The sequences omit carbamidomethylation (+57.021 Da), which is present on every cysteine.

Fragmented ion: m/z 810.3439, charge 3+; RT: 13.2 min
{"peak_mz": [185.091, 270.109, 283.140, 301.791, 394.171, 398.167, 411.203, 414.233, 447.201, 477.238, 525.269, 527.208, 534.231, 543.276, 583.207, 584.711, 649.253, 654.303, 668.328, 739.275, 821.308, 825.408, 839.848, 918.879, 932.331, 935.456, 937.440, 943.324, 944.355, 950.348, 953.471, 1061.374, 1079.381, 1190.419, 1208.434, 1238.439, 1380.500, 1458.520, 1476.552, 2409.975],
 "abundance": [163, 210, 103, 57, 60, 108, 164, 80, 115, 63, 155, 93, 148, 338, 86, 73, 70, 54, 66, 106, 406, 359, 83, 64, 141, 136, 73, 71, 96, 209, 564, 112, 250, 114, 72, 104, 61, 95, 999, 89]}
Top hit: SPTKEPGQQPGDQEEGDDSHAGY
ID confidence: 0.99
Mods: none; Error: +2.0 ppm; Intensity explained: 79%; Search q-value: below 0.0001; Source protein: BHLH domain-containing protein (SMACR_04298, A0A8S9A6H8); Order not fixed by the main ion series: S1-P2, T3-K4, P6-Q8, P10-Q13, G16-D17, H20-Y23
Interpreted peaks: y4 447.20, y5 534.23, y6 649.25, y8 821.31, y9 950.35, y10 1079.38, y14 1476.55, b2 185.09, b4 414.23, b5 543.28, b8 825.41, b9 953.47, b9^2+ 477.24, y9-H2O 932.33, y10-H2O 1061.37, y11-NH3 1190.42, y14-H2O 1458.52, b5-H2O 525.27, b9-H2O 935.46, int PGD 270.11, int PGQ 283.14, int QPGD 398.17, int PGDQE 527.21

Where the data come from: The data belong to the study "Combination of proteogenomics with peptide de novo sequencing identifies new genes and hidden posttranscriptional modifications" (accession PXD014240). The sample derives from Sordaria macrospora. Sample conditions: strain: R19027 (wild type); genotype: wild type; genome: PRJNA391581; material: mycelium; time: 7 days; medium: BMM liquid medium; method: trypsin digestion, pH 8. The peptides come from proteins digested with trypsin.